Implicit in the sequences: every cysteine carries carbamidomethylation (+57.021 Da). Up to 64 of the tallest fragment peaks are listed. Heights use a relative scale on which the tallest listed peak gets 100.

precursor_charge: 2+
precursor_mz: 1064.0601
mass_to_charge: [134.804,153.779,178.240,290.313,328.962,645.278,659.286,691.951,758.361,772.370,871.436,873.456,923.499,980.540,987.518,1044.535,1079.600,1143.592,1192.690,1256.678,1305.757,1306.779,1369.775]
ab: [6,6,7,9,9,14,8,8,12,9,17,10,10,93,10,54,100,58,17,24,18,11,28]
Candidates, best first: {"VAEETDILIVGGGPAGM(+15.99)AAAIR": "90%"}
Modifications: oxidation on M17; Formula: C91H155N25O31S; Mass error: +0.7 ppm; Bonds covered: 7 of 21; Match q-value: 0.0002; Source protein: Electron transfer flavoprotein-ubiquinone oxidoreductase (LOC113499859, A0A7E5W6J5); Protein's organism: Trichoplusia ni; Residues whose order the peaks leave open: V1-D6, P14-R22
Interpreted peaks: 1079.600 -> y13-64 | 1143.592 -> y13 | 1044.535 -> y12 | 1369.775 -> y15 | 1256.678 -> y14 | 1192.690 -> y14-64 | 871.436 -> b8 | 645.278 -> b6 | 758.361 -> b7 | 873.456 -> y9 | 987.518 -> y11

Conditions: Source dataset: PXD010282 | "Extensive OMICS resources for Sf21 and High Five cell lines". The study covers Spodoptera frugiperda and Trichoplusia ni. The sample: strain: High Five; material: cells; extract: tryptic peptides, high pH reversed-phase prefractionated; method: MaxQuant Andromeda peak list, HCD FTMS. Proteins were proteolysed with trypsin. Multiply charged fragments may be listed at their singly charged m/z, since the data were charge-deconvoluted.